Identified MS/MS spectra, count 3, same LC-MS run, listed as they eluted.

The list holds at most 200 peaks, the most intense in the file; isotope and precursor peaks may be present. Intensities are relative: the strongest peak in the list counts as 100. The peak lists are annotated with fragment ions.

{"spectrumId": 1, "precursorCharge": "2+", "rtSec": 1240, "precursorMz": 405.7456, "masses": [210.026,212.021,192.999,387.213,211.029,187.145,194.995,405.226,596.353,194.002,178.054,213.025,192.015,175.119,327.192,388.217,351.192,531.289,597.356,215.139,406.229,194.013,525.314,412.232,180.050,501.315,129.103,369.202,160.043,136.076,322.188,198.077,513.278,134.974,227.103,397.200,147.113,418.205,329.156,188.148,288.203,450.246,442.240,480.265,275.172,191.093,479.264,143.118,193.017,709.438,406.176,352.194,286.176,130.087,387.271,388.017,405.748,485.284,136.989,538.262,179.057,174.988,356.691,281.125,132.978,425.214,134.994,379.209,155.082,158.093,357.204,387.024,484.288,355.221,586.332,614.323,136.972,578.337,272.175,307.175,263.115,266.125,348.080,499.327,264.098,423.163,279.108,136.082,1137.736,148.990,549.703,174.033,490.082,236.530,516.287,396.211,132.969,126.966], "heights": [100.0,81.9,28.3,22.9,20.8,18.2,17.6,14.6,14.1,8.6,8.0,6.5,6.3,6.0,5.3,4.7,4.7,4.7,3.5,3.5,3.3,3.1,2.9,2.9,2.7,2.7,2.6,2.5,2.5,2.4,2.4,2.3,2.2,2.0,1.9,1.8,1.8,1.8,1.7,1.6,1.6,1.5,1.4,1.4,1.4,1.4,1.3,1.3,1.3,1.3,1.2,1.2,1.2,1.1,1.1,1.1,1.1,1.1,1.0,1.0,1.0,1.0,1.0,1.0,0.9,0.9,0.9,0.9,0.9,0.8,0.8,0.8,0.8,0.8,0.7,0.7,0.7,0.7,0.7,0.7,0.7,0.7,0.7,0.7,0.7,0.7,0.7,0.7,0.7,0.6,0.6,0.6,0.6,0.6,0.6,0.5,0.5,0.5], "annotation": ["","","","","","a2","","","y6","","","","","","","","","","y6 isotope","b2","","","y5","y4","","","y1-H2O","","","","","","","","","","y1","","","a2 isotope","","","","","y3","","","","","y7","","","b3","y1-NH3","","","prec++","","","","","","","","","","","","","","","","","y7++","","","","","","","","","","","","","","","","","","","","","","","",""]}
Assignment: TLALHGAK
Estimated confidence: fairly high
Elemental formula: C36H63N11O10; Observed mass: 809.477 Da

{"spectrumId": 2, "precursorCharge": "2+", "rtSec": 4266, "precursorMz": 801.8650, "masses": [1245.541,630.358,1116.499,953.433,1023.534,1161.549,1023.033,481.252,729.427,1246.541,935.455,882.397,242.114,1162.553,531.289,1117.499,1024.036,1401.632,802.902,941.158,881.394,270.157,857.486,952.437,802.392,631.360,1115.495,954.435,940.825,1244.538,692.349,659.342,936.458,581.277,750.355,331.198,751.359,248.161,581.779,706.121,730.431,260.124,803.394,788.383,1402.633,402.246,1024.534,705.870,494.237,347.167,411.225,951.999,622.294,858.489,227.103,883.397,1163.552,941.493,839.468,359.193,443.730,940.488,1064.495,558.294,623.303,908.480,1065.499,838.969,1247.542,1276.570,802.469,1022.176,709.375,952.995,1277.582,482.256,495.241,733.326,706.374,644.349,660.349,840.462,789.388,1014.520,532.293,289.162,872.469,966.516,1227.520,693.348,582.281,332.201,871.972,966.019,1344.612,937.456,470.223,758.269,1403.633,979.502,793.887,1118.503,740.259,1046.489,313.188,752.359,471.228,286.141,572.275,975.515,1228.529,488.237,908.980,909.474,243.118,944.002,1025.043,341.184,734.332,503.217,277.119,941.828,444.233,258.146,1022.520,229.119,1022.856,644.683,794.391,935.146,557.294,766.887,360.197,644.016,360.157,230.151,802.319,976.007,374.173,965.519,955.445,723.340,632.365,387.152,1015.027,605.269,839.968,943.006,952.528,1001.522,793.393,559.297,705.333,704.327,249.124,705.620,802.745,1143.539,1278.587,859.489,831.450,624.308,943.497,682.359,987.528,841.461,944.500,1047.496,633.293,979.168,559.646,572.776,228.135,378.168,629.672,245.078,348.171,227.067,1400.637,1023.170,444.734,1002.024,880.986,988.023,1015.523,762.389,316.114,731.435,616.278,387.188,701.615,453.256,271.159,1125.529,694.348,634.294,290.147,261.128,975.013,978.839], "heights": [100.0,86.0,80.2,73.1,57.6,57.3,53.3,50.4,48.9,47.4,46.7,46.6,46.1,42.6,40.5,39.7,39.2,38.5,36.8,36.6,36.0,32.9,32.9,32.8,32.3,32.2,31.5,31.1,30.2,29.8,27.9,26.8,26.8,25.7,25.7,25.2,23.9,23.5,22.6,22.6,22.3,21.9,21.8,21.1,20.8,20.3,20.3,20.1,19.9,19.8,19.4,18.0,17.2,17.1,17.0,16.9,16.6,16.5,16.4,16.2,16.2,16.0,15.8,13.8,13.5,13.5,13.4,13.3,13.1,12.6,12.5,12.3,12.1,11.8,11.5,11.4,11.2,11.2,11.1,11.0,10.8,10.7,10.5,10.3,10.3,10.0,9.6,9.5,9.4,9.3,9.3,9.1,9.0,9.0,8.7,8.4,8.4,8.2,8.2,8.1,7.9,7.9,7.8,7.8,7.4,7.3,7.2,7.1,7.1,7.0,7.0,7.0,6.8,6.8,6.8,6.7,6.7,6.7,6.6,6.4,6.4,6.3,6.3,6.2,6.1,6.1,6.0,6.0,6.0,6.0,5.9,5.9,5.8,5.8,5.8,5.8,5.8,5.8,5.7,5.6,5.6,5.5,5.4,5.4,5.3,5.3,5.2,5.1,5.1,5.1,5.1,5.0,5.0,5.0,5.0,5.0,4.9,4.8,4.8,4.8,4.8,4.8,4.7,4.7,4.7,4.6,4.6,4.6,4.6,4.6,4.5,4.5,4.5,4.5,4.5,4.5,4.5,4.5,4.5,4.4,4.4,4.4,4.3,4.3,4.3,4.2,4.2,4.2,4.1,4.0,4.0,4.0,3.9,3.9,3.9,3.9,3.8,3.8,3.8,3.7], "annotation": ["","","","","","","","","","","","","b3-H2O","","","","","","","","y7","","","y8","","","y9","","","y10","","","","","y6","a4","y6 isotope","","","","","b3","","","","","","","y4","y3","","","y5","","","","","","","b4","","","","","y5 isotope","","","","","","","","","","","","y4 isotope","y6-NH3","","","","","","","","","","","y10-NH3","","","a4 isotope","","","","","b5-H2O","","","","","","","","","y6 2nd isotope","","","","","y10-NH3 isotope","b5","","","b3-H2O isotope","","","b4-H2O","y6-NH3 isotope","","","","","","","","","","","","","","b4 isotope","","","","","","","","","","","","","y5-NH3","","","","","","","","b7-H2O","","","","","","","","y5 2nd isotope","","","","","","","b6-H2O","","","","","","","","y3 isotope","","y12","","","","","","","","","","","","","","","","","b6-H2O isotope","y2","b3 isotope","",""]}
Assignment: TTGVEYAMQQFGDR
Estimated confidence: high
Elemental formula: C68H103N19O24S; Observed mass: 1601.715 Da

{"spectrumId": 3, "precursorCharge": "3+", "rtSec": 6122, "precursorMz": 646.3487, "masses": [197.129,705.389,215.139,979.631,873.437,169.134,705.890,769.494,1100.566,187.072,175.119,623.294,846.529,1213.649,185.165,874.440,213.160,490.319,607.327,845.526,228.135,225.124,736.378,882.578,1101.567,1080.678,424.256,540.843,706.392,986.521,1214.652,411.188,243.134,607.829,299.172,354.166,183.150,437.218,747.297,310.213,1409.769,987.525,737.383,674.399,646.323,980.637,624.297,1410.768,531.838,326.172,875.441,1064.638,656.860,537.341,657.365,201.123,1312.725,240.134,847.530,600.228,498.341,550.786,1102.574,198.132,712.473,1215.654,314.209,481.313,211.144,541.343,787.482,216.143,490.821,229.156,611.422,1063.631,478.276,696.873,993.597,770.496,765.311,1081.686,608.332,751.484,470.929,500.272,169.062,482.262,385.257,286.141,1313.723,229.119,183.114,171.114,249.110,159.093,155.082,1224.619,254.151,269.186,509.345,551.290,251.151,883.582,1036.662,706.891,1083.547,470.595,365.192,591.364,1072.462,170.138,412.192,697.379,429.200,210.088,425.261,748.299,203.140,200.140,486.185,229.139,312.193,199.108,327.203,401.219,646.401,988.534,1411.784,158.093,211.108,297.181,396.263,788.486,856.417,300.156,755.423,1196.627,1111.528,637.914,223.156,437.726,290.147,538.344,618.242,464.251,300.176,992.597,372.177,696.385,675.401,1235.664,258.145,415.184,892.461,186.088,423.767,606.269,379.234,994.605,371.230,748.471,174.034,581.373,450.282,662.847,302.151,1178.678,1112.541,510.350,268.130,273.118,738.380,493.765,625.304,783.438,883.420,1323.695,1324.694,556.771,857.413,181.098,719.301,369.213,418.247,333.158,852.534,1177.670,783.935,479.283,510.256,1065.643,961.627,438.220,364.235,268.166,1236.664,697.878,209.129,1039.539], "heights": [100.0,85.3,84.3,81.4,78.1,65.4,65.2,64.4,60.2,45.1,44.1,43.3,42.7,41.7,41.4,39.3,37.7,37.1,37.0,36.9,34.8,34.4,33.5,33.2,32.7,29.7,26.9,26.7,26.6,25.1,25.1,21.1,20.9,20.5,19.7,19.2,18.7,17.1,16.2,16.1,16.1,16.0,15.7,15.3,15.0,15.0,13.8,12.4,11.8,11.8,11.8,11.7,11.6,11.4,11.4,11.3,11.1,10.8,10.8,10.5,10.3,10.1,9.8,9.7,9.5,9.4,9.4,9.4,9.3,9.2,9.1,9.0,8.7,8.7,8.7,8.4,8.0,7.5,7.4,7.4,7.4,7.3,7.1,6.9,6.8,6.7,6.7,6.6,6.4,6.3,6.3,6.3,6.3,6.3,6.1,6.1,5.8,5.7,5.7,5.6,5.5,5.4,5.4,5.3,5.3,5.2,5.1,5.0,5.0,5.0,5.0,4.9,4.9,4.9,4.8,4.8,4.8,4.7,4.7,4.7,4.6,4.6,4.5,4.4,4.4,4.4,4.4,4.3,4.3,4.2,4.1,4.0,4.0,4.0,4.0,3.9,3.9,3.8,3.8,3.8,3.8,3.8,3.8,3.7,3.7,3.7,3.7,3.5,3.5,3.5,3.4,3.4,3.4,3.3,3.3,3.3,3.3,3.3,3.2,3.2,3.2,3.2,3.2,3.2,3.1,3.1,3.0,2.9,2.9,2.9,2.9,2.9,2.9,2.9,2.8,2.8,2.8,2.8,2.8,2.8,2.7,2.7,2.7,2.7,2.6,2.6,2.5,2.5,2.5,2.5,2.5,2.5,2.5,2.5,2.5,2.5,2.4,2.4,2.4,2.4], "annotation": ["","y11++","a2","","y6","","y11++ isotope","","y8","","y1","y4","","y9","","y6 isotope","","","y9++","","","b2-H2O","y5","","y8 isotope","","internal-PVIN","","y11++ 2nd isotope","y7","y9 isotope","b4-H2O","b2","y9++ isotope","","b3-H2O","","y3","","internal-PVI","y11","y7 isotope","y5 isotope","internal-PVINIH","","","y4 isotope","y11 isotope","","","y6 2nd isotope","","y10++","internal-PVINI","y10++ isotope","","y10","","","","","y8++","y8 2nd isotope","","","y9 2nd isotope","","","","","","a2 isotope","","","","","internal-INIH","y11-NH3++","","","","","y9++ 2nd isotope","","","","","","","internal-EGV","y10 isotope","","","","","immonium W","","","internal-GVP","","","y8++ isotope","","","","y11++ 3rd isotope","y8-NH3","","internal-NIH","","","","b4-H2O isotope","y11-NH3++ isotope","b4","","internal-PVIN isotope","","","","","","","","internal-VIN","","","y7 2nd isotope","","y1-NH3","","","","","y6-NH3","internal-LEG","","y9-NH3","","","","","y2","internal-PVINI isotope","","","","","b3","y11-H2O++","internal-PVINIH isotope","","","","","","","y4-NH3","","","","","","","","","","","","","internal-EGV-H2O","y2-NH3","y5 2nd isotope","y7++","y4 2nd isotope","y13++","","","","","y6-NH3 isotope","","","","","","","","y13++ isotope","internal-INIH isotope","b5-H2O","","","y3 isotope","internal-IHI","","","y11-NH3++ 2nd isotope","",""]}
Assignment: ELEGVPVINIHIWFDR
Estimated confidence: high
Elemental formula: C91H137N23O24; Observed mass: 1936.024 Da

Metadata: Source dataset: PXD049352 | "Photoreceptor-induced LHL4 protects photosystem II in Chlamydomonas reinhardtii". Material from Chlamydomonas reinhardtii was analysed. Peptides were generated by digestion with trypsin. Run on Orbitrap Exploris 480.